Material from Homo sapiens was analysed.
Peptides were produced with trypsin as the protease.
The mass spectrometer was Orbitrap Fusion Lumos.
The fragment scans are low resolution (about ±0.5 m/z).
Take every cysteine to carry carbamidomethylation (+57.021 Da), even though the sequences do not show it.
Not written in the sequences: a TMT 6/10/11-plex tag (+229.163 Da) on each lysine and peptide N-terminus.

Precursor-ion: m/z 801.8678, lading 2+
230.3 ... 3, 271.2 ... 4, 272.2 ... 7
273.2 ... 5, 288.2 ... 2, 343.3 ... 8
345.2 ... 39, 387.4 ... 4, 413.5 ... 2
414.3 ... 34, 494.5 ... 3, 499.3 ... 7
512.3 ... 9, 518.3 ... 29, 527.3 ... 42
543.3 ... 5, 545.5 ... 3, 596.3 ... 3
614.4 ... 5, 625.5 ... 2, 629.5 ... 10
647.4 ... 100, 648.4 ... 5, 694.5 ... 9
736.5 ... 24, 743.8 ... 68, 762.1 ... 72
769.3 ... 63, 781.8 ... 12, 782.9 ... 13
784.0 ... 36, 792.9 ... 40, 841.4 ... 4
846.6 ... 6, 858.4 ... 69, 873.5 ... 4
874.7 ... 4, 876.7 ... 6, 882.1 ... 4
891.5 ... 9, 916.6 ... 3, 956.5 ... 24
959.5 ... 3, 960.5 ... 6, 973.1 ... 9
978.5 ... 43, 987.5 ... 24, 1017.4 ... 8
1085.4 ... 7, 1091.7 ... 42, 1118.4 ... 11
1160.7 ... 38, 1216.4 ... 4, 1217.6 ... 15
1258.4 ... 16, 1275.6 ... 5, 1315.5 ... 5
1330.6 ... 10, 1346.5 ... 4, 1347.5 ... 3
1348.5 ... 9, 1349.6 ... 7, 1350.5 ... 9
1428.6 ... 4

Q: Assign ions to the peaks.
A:
| m/z | ion |
|---|---|
| 288.2 | y2 |
| 387.4 | y3 |
| 518.3 | y4 |
| 647.4 | y5 |
| 762.1 | y6 |
| 891.5 | y7 |
| 978.5 | y8 |
| 1091.7 | y9 |
| 1258.4 | y10 |
| 345.2 | b1 |
| 512.3 | b2 |
| 625.5 | b3 |
| 841.4 | b5 |
| 956.5 | b6 |
| 1085.4 | b7 |
| 1216.4 | b8 |
| 1315.5 | b9 |
| 1428.6 | b10 |
| 271.2 | y2-NH3 |
| 873.5 | y7-H2O |
| 960.5 | y8-H2O |
| 1160.7 | y10-H3PO4 |
| 414.3 | b2-H3PO4 |
| 527.3 | b3-H3PO4 |
| 614.4 | b4-H3PO4 |
| 694.5 | b4-H2O |
| 858.4 | b6-H3PO4 |
| 987.5 | b7-H3PO4 |
| 1118.4 | b8-H3PO4 |
| 1217.6 | b9-H3PO4 |
| 1330.6 | b10-H3PO4 |
| 629.5 | y5-H2O or y10++ |
| 792.9 | precursor-H2O++ |
| 648.4 | y5 iso1 |

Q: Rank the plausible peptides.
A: DS(ph)ISEDEMVLR [99%]

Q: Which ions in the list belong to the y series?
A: y2, y3, y4, y5, y6, y7, y8, y9 and y10.

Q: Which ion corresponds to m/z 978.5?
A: m/z: 978.5 | Ion: y8 | Description: the last 8 residues (SEDEMVLR), charge 1+

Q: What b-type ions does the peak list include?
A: b1, b2, b3, b5, b6, b7, b8, b9 and b10.